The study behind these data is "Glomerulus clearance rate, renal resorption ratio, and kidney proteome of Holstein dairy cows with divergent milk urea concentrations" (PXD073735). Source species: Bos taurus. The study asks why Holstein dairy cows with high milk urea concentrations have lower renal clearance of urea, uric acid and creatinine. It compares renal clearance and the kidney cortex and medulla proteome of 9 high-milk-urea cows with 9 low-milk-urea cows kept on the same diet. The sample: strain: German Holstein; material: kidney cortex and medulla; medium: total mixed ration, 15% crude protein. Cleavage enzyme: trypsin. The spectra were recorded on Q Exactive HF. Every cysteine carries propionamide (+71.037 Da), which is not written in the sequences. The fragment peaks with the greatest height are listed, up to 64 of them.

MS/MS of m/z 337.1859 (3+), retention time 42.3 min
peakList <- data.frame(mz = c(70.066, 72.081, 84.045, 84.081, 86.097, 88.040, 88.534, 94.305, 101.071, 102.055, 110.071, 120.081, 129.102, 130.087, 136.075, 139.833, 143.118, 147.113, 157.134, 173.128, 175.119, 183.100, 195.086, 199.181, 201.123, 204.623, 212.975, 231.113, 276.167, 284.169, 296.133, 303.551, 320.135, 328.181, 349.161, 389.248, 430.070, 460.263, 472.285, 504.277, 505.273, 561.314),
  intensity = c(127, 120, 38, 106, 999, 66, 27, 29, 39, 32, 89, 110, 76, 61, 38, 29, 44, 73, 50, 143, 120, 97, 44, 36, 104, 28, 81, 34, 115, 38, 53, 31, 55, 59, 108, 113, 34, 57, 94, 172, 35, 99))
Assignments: 86.097: immonium L/I | 504.277: y4 | 70.066: immonium P | 175.119: y1 | 276.167: y2 | 389.248: y3 | 110.071: immonium H | 88.040: immonium D | 296.133: b3 | 195.086: b2 | 505.273: precursor^2+
Possible peptides: {"GHTPLDLTR": "99%"}
Theoretical neutral mass: 1008.5352 Da | Precursor mass error: +0.6 ppm | Explained intensity: 50% | Cleavages seen: 6 of 8 | From protein: Nuclear factor NF-kappa-B p100 subunit (NFKB2, A0AAA9T421) | Position in protein: 731-739 | Taxon: Bos taurus | Observed mass: 1008.536 Da | Order not fixed by the main ion series: G1-H2, P4-L5